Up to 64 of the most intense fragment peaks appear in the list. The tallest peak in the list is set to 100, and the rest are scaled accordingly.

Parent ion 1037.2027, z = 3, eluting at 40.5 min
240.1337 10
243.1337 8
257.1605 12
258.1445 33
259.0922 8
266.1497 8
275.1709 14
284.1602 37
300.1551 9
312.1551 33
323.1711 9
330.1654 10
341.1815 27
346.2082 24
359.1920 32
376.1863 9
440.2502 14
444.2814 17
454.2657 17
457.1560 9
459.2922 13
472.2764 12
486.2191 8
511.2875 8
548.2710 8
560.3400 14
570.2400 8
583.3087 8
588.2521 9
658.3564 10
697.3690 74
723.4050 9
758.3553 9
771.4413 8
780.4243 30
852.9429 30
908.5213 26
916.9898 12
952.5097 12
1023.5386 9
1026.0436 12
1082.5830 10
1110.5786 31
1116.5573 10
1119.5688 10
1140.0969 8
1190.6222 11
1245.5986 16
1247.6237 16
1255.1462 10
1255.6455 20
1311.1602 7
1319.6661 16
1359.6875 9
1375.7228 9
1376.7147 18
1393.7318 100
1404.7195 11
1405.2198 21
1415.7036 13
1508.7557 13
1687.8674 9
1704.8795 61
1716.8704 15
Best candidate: TSLGLEETDLFAKPVDPSVSDKGYTLAQK
How sure: 0.99
Chemical formula: C138H221N33O48 | Bonds covered: 22 of 28 | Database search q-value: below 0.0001 | Protein: Aconitate hydratase B (acnB, B6EL27) | Residues: 356-384 | Organism: Aliivibrio salmonicida | Neutral mass: 3108.586 Da
What each peak is:
m/z 275.1709: y2
m/z 346.2082: y3
m/z 459.2922: y4
m/z 560.3400: y5
m/z 723.4050: y6
m/z 780.4243: y7
m/z 908.5213: y8
m/z 1023.5386: y9
m/z 1110.5786: y10
m/z 1393.7318: y13
m/z 697.3690: y13^2+
m/z 1508.7557: y14
m/z 1704.8795: y16
m/z 852.9429: y16^2+
m/z 916.9898: y17^2+
m/z 952.5097: y18^2+
m/z 1026.0436: y19^2+
m/z 1082.5830: y20^2+
m/z 1140.0969: y21^2+
m/z 1190.6222: y22^2+
m/z 1255.1462: y23^2+
m/z 1319.6661: y24^2+
m/z 1404.7195: y26^2+
m/z 359.1920: b4
m/z 472.2764: b5
m/z 1716.8704: b16
m/z 257.1605: y2-H2O
m/z 258.1445: y2-NH3
m/z 1375.7228: y13-H2O
m/z 1376.7147: y13-NH3
m/z 1687.8674: y16-NH3
m/z 1311.1602: y24-NH3^2+
m/z 284.1602: b3-H2O
m/z 341.1815: b4-H2O
m/z 454.2657: b5-H2O
m/z 583.3087: b6-H2O
m/z 444.2814: a5
m/z 243.1337: int. LE
m/z 259.0922: int. EE
m/z 300.1551: int. GLE
m/z 312.1551: int. PVD
m/z 330.1654: int. TDL
m/z 376.1863: int. DLF
m/z 440.2502: int. KPVD
m/z 486.2191: int. PSVSD
m/z 1255.6455: y23^2+ isotope
m/z 1405.2198: y26^2+ isotope

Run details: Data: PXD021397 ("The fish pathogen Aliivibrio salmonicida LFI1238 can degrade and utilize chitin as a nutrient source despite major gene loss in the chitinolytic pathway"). The biological material was derived from Aliivibrio salmonicida LFI1238. Sample details: strain: LFI1238; medium: minimal medium with 1% beta-chitin as sole carbon source; time: mid-exponential phase. Proteolytic enzyme: trypsin. The spectra come from Q Exactive, and fragmentation was by HCD.